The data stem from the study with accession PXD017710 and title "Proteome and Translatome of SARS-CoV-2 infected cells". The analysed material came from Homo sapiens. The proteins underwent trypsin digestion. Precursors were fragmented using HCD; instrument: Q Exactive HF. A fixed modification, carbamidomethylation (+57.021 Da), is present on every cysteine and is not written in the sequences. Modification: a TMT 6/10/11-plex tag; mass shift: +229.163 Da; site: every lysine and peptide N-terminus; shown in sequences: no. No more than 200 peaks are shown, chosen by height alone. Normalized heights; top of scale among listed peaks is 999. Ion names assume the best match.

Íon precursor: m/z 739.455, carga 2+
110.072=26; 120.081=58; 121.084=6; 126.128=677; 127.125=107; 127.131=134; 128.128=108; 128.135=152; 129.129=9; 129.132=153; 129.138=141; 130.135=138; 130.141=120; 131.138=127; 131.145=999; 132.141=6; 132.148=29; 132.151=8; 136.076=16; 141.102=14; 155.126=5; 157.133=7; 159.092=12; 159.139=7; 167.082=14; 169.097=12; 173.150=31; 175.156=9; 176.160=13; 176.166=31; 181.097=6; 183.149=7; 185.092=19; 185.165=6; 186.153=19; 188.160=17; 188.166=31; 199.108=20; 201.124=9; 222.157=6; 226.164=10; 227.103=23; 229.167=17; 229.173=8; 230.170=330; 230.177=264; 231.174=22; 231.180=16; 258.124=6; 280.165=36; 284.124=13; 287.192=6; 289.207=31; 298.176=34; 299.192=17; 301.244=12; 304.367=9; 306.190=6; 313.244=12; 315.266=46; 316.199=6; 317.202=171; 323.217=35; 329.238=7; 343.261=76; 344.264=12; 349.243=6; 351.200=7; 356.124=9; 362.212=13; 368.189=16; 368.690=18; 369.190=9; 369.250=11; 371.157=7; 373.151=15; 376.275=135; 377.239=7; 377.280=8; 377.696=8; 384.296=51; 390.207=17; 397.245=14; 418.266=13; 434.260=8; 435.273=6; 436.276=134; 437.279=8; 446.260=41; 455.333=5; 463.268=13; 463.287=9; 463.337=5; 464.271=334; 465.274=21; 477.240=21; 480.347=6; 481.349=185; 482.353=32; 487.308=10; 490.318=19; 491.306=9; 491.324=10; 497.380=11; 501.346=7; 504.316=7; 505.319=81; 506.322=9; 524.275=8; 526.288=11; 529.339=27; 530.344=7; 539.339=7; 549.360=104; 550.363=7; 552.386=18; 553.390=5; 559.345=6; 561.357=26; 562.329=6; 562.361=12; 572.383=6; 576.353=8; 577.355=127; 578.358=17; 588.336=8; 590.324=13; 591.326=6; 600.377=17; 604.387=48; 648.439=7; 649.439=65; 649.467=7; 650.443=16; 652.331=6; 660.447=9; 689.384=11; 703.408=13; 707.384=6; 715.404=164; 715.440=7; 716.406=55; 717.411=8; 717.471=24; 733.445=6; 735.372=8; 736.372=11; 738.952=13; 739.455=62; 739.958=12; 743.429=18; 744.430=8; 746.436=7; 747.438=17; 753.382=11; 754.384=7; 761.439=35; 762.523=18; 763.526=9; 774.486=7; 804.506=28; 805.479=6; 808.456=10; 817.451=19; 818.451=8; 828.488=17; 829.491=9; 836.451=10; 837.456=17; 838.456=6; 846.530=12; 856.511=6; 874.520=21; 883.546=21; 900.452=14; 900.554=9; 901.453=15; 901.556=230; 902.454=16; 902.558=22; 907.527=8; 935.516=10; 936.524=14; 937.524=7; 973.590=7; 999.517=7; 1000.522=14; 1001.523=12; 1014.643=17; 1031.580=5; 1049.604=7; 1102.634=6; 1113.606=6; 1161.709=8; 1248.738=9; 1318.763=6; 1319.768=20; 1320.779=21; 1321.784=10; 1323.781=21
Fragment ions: 376.275 y1, 505.319 y2, 604.387 y3, 717.471 y4, 804.506 y5, 901.556 y6, 1014.643 y7, 1161.709 y8, 317.202 b1, 464.271 b2, 577.355 b3, 761.439 b5, 874.520 b6, 973.590 b7, 1102.634 b8, 487.308 y2-H2O, 883.546 y6-H2O, 446.260 b2-H2O, 559.345 b3-H2O, 743.429 b5-H2O, 856.511 b6-H2O, 289.207 a1, 436.276 a2, 549.360 a3, 733.445 a5, 846.530 a6, 739.455 prec++, 167.082 PS-H2O internal, 185.092 PS internal, 201.124 SL internal, 280.165 IPS-H2O internal, 298.176 IPS internal, 397.245 PSLV internal, 526.288 PSLVE internal, 120.081 immonium F, 230.170 intact tag, 126.128 reporter, 127.125 reporter, 127.131 reporter, 128.128 reporter, 128.135 reporter, 129.129 reporter, 129.132 reporter, 129.138 reporter, 130.135 reporter, 130.141 reporter, 131.138 reporter, 131.145 reporter, 121.084 immonium F iso1, 132.141 reporter iso1, 132.148 reporter iso1, 231.174 intact tag iso1, 377.280 y1 iso1, 437.279 a2 iso1, 465.274 b2 iso1, 506.322 y2 iso1, 550.363 a3 iso1, 578.358 b3 iso1, 739.958 prec++ iso1, 744.430 b5-H2O iso1, 902.558 y6 iso1
Proposed peptides:
* SFIPSLVEK - very high
Modified residues: only the fixed ones; Calculated mass: 1476.8958 Da; Protein match: Ribosome biogenesis protein BOP1 (BOP1, Q14137); Residues: 245-253; Order taken from the database: none
Likely co-fragmented peptide: FM[Oxidation]QTFVLAPEGSVANK/3 at m/z 738.41, with 490.318 y2, 524.275 b2, 561.357 y3, 652.331 b3, 753.382 b4, 900.452 b5, 999.517 b6